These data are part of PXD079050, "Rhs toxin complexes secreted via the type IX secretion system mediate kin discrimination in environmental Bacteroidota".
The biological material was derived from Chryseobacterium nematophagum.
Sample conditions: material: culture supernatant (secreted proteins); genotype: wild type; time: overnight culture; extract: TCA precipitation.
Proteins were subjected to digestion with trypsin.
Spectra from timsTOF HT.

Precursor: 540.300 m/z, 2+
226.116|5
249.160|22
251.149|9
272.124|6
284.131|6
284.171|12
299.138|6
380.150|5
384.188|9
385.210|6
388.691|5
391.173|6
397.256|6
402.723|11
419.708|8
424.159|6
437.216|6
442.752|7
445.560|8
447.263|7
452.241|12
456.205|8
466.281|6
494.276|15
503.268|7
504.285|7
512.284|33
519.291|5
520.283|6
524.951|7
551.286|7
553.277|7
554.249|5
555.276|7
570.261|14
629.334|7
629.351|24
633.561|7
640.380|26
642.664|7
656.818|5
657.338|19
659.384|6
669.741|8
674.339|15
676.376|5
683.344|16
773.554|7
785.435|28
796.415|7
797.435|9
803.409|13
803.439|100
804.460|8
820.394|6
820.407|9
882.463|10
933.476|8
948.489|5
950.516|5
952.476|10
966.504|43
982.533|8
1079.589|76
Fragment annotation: {"284.17": "y2 +HK", "397.26": "y3 +I", "512.28": "y4 +D", "640.38": "y5 +K", "803.44": "y6 +Y", "966.50": "y7 +Y", "683.34": "b5", "796.42": "b6 +I", "933.48": "b7 +H", "494.28": "y4-H2O", "785.44": "y6-H2O", "948.49": "y7-H2O", "551.29": "b4-NH3", "249.16": "a2", "1079.59": "parent", "251.15": "IH internal"}
Top hit: LYYKDIHK [99%]
Monoisotopic mass: 1078.5811 Da; Cleavages seen: 7 of 7; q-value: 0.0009; Protein's organism: Chryseobacterium nematophagum; Observed mass: 1078.585 Da